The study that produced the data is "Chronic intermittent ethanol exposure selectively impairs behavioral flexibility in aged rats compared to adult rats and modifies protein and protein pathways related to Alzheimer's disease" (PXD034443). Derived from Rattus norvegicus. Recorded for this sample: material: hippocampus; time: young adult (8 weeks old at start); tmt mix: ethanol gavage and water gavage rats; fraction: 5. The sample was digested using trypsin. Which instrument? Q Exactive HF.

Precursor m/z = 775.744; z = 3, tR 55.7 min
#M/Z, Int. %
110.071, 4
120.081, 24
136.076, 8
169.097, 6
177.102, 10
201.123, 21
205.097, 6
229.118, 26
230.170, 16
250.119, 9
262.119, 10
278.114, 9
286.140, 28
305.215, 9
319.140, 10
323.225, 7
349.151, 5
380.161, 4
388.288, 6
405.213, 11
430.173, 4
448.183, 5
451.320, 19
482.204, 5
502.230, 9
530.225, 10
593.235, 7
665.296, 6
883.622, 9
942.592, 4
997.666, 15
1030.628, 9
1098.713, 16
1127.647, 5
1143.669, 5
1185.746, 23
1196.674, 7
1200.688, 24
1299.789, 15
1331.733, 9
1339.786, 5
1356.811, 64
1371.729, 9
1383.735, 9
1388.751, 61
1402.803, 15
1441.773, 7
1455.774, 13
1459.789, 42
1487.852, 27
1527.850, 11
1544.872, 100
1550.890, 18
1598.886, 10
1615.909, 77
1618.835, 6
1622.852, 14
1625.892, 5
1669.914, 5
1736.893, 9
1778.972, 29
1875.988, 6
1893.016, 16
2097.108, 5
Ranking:
#1 VEGFNYAGMGNSTNK(+304.21)K(+304.21) (confidence 99%)
Modified residues: a TMTpro tag on K15 and a TMTpro tag on K16
Theoretical neutral mass: 2324.2080 Da
Order taken from the database: V1-E2
Peak identities: y1 (451.320); y2 (883.622); y3 (997.666); y4 (1098.713); y5 (1185.746); y6 (1299.789); y7 (1356.811); y8 (1487.852); y9 (1544.872); y10 (1615.909); y11 (1778.972); y12 (1893.016); y14 (2097.108); b2 (229.118); b3 (286.140); y7-NH3 (1339.786); y9-NH3 (1527.850); y10-NH3 (1598.886); y12-NH3 (1875.988); b5-NH3 (530.225); a2 (201.123); int GF-CO (177.102); int GF (205.097); int NY-CO (250.119); int FN (262.119); int NY (278.114); int GFN (319.140); int NYA (349.151); int EGFN (448.183); int GFNY (482.204); Imm-F (120.081); Imm-Y (136.076); cleaved tag (305.215)